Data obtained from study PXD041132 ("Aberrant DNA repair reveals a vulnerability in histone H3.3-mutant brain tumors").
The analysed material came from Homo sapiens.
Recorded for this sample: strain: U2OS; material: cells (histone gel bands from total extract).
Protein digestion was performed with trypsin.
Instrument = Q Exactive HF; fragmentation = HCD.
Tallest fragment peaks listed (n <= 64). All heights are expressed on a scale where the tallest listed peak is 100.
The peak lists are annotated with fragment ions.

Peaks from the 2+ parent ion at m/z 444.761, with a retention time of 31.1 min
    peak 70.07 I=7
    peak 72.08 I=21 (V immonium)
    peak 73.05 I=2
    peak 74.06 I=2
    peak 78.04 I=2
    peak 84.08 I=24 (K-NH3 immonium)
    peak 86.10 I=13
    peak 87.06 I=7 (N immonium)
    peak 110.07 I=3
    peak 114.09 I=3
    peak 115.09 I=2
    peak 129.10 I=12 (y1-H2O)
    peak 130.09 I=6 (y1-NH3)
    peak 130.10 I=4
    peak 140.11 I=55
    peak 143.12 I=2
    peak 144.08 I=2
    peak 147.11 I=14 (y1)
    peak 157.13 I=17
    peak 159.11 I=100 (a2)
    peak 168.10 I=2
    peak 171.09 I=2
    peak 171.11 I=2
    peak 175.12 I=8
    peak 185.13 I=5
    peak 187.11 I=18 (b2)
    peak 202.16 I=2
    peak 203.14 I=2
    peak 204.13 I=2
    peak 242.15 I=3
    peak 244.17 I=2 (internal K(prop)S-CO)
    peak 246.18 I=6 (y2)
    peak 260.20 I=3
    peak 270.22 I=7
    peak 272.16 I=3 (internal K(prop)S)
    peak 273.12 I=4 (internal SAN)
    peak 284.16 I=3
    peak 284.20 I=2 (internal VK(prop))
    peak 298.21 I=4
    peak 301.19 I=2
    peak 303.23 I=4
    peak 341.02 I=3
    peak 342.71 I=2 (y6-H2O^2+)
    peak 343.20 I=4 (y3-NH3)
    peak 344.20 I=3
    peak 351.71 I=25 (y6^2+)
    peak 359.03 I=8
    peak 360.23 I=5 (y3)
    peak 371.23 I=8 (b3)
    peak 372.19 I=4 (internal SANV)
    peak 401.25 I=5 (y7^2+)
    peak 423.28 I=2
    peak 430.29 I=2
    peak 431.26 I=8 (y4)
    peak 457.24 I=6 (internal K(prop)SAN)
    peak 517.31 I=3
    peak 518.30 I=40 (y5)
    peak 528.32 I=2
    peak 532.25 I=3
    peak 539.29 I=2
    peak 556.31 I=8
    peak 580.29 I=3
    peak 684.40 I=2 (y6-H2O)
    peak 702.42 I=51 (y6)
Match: SVK(prop)SANVK (prob. 0.90)
Modified residues: propionylation on K3
Intensity explained: 65%
Bond coverage: 7 of 7
Measured neutral mass: 887.507 Da